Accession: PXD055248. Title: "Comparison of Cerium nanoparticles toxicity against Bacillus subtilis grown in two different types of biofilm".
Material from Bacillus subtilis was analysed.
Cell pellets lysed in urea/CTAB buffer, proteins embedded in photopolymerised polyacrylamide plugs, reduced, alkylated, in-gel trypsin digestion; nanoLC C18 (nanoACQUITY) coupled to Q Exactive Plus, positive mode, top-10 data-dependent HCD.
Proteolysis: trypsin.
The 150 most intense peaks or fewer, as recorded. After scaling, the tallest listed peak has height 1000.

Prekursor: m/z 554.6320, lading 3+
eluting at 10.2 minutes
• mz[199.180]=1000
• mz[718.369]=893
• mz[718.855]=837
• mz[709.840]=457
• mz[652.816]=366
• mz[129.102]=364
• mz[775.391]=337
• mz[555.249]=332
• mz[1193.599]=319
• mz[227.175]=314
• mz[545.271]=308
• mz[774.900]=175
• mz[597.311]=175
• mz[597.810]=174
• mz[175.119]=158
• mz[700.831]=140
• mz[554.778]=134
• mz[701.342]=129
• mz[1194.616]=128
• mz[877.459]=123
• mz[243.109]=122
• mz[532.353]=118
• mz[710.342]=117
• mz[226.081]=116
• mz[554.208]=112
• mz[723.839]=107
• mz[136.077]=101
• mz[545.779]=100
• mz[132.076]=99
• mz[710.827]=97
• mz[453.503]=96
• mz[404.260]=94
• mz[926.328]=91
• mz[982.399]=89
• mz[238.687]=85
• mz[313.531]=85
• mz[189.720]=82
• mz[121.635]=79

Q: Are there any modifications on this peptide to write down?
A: Nope.

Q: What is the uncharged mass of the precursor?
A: The calculation (m/z − 1.00728) × 3 returns 1660.874 Da.

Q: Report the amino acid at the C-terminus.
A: It is arginine (R).

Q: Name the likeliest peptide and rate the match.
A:
* LLNQSQTETDKTKR: 99%

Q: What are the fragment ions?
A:
- a2, 199.180
- y12^2+, 718.369
- y12-NH3^2+, 709.840
- y11-NH3^2+, 652.816
- y10, 1193.599
- b2, 227.175
- y9-NH3^2+, 545.271
- y13^2+, 774.900
- y10^2+, 597.311
- y10^2+ iso1, 597.810
- y1, 175.119
- y7, 877.459
- int NQ, 243.109
- y4, 532.353
- y12-NH3^2+ iso1, 710.342
- y3, 404.260